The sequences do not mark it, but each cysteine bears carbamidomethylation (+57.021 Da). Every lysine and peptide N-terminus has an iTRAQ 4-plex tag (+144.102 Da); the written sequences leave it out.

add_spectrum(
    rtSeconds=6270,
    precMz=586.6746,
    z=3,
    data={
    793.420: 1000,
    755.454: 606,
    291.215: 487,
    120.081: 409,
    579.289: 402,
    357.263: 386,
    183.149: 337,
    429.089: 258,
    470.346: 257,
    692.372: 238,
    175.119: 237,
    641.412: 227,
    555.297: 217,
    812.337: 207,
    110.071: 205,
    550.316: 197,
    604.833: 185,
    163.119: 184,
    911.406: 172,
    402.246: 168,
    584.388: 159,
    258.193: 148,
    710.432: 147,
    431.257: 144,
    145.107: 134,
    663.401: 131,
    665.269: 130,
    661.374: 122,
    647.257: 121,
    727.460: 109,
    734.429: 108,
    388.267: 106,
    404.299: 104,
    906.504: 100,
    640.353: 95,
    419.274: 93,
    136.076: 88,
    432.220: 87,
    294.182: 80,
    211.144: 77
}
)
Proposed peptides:
#1 LVINGNPITIFQER, probability 99%
Elemental formula: C77[13C]3H132N21[15N]O22; Intensity explained: 55%; Bonds covered: 12 of 13; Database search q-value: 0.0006; From protein: Glyceraldehyde-3-phosphate dehydrogenase (GAPDH, P04406); Stretches of unproven order: Q12-E13
Identified fragments: 793.42 y6, 755.45 b6, 120.08 immonium F, 579.29 y4, 357.26 b2, 183.15 int PI-CO, 470.35 b3, 692.37 y5, 175.12 y1, 641.41 b5, 584.39 b4, 258.19 b1, 727.46 a6, 906.50 y7, 432.22 y3, 211.14 int PI

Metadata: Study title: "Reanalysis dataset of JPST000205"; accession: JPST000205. Organism(s): Homo sapiens. Cleavage enzyme: trypsin. Analysis was carried out on LTQ Orbitrap Velos.